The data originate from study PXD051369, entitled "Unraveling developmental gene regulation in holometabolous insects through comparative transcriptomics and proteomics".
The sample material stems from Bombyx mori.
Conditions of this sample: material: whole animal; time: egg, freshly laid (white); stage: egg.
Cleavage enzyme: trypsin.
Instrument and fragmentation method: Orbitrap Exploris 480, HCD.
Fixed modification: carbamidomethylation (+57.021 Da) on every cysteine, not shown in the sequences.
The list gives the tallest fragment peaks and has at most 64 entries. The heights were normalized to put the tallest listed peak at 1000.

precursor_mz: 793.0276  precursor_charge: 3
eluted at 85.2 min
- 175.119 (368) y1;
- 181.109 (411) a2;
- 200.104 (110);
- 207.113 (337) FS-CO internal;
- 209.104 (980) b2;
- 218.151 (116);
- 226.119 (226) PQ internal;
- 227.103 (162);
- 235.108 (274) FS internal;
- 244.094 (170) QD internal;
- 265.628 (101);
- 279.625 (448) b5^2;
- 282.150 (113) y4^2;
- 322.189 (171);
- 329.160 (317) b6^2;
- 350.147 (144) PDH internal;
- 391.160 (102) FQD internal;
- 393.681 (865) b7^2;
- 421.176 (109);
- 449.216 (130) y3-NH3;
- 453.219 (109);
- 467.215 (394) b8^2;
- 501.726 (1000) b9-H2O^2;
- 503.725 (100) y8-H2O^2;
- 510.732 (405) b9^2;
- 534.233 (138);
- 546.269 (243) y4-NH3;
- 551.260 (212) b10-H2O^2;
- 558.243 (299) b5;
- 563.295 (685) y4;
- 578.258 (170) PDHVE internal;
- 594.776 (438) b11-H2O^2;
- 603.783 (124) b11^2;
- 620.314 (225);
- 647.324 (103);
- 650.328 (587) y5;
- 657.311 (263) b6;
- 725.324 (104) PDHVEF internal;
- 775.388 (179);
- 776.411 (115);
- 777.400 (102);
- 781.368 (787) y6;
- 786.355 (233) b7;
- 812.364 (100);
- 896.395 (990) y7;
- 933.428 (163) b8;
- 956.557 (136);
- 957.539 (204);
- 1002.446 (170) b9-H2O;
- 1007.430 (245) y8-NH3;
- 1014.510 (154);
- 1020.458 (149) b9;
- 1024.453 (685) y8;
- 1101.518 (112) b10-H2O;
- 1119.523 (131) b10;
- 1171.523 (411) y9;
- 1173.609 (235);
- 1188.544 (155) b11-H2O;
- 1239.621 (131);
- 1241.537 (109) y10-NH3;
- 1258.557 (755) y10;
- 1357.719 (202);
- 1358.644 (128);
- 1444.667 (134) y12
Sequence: HAPDHVEFSVSFQDMSPQYR
Confidence: 99%
Formula: C105H149N29O33S; Monoisotopic mass: 2376.0593 Da; Mass error: +0.7 ppm; Explained intensity: 83%; Observed mass: 2376.061 Da; Termini: one end was not made by the enzyme; Order taken from the database: H1-A2, P3-H5, P17-Y19